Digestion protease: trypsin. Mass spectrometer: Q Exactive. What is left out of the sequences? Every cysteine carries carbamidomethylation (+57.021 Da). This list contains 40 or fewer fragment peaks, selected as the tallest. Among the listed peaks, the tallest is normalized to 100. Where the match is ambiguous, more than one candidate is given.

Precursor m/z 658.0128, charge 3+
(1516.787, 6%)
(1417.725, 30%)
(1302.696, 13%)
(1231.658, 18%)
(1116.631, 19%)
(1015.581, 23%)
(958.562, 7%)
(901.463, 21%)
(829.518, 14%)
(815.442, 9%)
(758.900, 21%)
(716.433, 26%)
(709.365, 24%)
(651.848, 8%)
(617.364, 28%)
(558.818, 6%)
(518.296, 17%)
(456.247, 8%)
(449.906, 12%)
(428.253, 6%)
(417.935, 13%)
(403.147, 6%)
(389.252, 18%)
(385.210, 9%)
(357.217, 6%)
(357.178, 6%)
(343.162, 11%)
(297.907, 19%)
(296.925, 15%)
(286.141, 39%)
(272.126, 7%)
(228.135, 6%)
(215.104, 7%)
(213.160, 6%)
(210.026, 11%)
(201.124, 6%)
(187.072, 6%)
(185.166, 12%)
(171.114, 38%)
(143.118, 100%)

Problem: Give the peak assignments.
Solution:
y4 389.252
y5 +E 518.296
y6 +V 617.364
y7 +V 716.433
y8 +I 829.518
y9 +E 958.562
y10 +G 1015.581
y11 +T 1116.631
y11^2+ 558.818
y12 +D 1231.658
y13 +A 1302.696
y13^2+ 651.848
y14 +D 1417.725
y14^2+ 709.365
y15 +V 1516.787
y15^2+ 758.900
y16^2+ +L 815.442
y18^2+ +GD 901.463
b2 +AV 171.114
b3 +G 228.135
b4 +D 343.162
b5 +L 456.247
a2 143.118
a5 428.253
internal-LV-CO 185.166
internal-DA 187.072
internal-LV 213.160
internal-VD 215.104
internal-VGD 272.126
internal-GDL 286.141
internal-VGDL 385.210
internal-DADT 403.147

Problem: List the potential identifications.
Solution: AVGDLVDADTGEIVVEGGKK (confidence 0.99)

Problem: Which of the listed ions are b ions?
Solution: b2, b3, b4 and b5.

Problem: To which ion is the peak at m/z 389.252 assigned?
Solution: m/z 389.252 is due to y4, that is, the last 4 residues (GGKK), charge 1+.

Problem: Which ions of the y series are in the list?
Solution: y4, y5, y6, y7, y8, y9, y10, y11, y12, y13, y14, y15, y16 and y18.

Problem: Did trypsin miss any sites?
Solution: Missed sites: 1, after K19.